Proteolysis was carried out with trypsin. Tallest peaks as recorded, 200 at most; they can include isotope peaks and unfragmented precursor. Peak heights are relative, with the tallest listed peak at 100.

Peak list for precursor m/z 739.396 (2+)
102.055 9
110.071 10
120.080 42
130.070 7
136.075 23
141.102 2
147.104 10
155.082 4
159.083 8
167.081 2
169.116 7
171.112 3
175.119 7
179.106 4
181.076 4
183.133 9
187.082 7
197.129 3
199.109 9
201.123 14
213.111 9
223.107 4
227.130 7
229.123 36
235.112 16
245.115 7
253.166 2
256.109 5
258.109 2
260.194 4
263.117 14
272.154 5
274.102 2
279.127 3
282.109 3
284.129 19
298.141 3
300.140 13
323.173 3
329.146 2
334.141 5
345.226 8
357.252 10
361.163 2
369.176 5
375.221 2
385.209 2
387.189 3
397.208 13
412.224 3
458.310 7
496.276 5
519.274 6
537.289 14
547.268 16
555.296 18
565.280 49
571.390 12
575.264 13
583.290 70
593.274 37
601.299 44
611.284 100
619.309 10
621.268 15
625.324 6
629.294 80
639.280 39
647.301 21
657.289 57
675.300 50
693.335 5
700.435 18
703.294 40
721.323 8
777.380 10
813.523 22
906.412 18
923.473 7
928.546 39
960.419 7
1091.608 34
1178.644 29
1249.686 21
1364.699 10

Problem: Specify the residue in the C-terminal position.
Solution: Arginine, symbol R.

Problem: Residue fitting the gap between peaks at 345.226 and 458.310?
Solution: The residue matching the gap of 113.084 is leucine or isoleucine (L/I), residue mass 113.084.

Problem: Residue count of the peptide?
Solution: 13 residues long.

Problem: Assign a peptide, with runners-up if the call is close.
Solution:
  LDASYDLELLLGR (0.99)

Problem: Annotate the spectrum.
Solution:
- Imm-E, 102.055
- Imm-Y, 136.075
- y1, 175.119
- a2, 201.123
- b2, 229.123
- y3, 345.226
- b4-H2O, 369.176
- b4, 387.189
- y4, 458.310
- y5, 571.390
- y6, 700.435
- y7, 813.523
- y8, 928.546
- y9, 1091.608
- y10, 1178.644
- y11, 1249.686
- y12, 1364.699

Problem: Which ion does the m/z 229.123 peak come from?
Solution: The ion b2 gives the peak at m/z 229.123; it corresponds to the first 2 residues (LD), charge 1+.